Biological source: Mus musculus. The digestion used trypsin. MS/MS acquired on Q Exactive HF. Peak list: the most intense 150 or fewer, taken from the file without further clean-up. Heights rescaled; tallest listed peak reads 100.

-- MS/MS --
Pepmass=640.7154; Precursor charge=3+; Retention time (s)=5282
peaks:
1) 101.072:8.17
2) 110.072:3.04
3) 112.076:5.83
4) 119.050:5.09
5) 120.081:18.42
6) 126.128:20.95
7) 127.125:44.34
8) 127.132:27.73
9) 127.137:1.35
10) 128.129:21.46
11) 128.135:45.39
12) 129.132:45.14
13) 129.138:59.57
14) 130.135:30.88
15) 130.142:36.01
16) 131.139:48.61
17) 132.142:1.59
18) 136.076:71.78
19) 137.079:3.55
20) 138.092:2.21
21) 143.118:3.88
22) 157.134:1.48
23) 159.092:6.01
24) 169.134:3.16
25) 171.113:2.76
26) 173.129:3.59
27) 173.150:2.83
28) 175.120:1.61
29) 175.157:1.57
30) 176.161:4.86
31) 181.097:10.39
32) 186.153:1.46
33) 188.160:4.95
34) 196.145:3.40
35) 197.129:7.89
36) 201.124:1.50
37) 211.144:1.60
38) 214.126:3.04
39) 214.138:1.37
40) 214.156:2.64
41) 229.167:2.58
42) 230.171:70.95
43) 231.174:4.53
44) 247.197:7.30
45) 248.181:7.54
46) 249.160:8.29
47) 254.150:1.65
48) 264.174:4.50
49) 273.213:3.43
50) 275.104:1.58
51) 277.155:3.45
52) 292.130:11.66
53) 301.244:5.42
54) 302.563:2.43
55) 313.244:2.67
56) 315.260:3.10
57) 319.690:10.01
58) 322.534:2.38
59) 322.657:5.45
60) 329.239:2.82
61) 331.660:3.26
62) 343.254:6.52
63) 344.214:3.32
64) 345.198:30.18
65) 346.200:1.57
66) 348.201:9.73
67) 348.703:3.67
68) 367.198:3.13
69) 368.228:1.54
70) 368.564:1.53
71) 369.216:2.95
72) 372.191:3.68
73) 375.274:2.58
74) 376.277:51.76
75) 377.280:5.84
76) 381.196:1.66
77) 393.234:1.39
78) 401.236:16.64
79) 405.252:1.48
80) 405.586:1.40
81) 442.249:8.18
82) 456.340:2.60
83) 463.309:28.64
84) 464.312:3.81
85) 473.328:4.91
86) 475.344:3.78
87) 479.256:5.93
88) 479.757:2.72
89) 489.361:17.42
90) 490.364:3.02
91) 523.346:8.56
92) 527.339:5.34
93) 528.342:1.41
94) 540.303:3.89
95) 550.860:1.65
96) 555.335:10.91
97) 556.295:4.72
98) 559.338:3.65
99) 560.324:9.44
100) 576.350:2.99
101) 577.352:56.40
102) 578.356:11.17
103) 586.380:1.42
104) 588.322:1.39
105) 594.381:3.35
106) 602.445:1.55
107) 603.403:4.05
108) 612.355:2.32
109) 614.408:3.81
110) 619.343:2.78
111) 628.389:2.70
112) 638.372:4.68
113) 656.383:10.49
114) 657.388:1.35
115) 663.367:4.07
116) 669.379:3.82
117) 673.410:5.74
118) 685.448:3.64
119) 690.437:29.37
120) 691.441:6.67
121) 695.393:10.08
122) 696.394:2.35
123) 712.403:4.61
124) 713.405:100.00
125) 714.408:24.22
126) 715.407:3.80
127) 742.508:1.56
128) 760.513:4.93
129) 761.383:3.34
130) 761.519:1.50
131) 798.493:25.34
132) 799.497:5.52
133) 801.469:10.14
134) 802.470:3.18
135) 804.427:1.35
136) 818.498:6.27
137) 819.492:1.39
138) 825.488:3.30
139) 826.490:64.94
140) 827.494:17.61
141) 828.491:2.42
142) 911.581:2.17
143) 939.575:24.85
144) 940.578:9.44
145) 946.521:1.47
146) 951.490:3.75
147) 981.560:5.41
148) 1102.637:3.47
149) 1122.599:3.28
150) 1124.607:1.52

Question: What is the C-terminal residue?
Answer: Lysine (K).

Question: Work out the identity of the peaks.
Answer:
* 101.07 = Imm-Q
* 126.13 = reporter ion
* 127.13 = reporter ion
* 127.13 = reporter ion
* 127.14 = reporter ion
* 128.13 = reporter ion
* 128.14 = reporter ion
* 129.13 = reporter ion
* 129.14 = reporter ion
* 130.14 = reporter ion
* 130.14 = reporter ion
* 131.14 = reporter ion
* 132.14 = reporter ion isotope
* 136.08 = Imm-Y
* 137.08 = Imm-Y isotope
* 143.12 = internal GI-CO
* 171.11 = internal GI
* 211.14 = internal PL
* 230.17 = whole tag
* 231.17 = whole tag isotope
* 249.16 = internal LY-CO
* 277.16 = internal LY
* 292.13 = internal YQ
* 345.20 = b1
* 346.20 = b1 isotope
* 369.22 = internal PLTG
* 376.28 = y1
* 377.28 = y1 isotope
* 401.24 = y5-NH3++
* 442.25 = b2
* 463.31 = y2
* 464.31 = y2 isotope
* 527.34 = a3
* 528.34 = a3 isotope
* 555.34 = b3
* 559.34 = y3-H2O
* 560.32 = y3-NH3
* 577.35 = y3
* 578.36 = y3 isotope
* 628.39 = a4
* 638.37 = b4-H2O
* 656.38 = b4
* 657.39 = b4 isotope
* 673.41 = y4-NH3
* 690.44 = y4
* 691.44 = y4 isotope
* 695.39 = b5-H2O
* 696.39 = b5-H2O isotope
* 713.41 = b5
* 714.41 = b5 isotope
* 715.41 = b5 2nd isotope
* 798.49 = a6
* 799.50 = a6 isotope
* 801.47 = y5-NH3
* 802.47 = y5-NH3 isotope
* 818.50 = y5
* 826.49 = b6
* 827.49 = b6 isotope
* 828.49 = b6 2nd isotope
* 911.58 = a7
* 939.58 = b7
* 940.58 = b7 isotope
* 981.56 = y6
* 1102.64 = b8

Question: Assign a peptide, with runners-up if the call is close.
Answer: [TMT6plex]-DPLTGILYQINSK[TMT6plex]
Confidence: very strong

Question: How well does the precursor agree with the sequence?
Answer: The calculated m/z is 640.7117, so the error is +5.7 ppm.

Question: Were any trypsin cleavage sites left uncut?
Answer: None present.